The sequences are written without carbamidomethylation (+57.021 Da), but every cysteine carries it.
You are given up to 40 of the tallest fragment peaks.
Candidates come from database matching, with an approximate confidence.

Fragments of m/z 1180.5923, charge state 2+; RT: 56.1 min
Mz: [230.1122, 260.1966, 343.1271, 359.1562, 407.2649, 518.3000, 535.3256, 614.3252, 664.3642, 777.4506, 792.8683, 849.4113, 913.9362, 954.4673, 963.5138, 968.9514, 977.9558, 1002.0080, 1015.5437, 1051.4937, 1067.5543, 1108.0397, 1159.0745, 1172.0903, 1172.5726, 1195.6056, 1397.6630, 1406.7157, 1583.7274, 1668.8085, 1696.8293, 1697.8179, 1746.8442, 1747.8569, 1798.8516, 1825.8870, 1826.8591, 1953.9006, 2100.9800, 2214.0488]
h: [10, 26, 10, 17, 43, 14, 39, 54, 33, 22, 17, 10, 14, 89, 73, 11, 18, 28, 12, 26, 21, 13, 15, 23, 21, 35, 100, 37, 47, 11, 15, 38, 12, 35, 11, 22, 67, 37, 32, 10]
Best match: TQEVRPGADIQSDGEIEQFIK
Confidence: 99%
Modifications: none; Molecular formula: C101H162N28O37; Matched intensity: 65%; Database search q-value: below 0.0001; Source protein: Glucose-methanol-choline oxidoreductase N-terminal domain-containing protein (SMACR_05626, A0A8S8ZNN4); Taxon: Sordaria macrospora; Order taken from the database: T1-Q2, V4-R5, P6-D9, S12-D13, G14-E15
Fragment ions: 230.1122 (b2); 260.1966 (y2); 359.1562 (b3); 407.2649 (y3); 518.3000 (y4-NH3); 535.3256 (y4); 614.3252 (b5); 664.3642 (y5); 777.4506 (y6); 954.4673 (b9); 963.5138 (y8); 968.9514 (b18-NH3++); 1067.5543 (b10); 1195.6056 (b11); 1397.6630 (b13); 1406.7157 (y12); 1583.7274 (b15); 1746.8442 (y16); 1953.9006 (b18); 2100.9800 (b19); 2214.0488 (b20)

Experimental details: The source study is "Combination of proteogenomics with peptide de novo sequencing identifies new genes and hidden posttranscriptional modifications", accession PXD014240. The sample comes from Sordaria macrospora. Experimental condition: strain: R19027 (wild type); genotype: wild type; genome: PRJNA391581; material: mycelium; time: 7 days; medium: BMM liquid medium; method: trypsin digestion, pH 8. Proteins were subjected to digestion with trypsin.